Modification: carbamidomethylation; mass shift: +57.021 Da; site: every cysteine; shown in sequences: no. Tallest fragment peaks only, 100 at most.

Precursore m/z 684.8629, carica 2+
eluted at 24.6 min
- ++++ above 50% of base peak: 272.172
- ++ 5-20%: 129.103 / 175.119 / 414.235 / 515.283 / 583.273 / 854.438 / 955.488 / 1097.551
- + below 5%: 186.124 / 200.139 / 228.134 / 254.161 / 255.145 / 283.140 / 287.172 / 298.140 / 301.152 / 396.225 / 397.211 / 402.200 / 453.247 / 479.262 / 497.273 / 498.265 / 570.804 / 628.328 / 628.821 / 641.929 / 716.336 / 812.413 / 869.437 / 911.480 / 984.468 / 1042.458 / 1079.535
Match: IDGKTPEAVADPR
Conf.: 99%
Mods: none
Formula: C58H97N17O21
Mass error: +4.9 ppm
Intensity explained: 83%
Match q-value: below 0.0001
Neutral mass: 1367.711 Da
Identified fragments: 175.119: y1 | 272.172: y2 | 854.438: y8 | 955.488: y9 | 570.804: y11++ | 414.235: b4 | 515.283: b5 | 812.413: b8 | 911.480: b9 | 1097.551: b11 | 254.161: y2-H2O | 255.145: y2-NH3 | 396.225: b4-H2O | 397.211: b4-NH3 | 497.273: b5-H2O | 1079.535: b11-H2O | 186.124: internal GK | 287.172: internal GKT | 298.140: internal PEA | 301.152: internal DGK | 402.200: internal DGKT | 583.273: internal PEAVAD

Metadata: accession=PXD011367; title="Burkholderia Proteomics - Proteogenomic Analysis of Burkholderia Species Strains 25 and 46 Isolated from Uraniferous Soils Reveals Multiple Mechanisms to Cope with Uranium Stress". Sample organism: Burkholderia sp. H5.7(2011). Experimental condition: strain: SRS-46; genome: SAMN08567954; material: cells; treatment: uranyl nitrate; dose: 1000 µM uranium; time: 1 day; medium: 4 M medium with 0.04% yeast extract. The peptides come from proteins digested with trypsin. The instrument used was Q Exactive.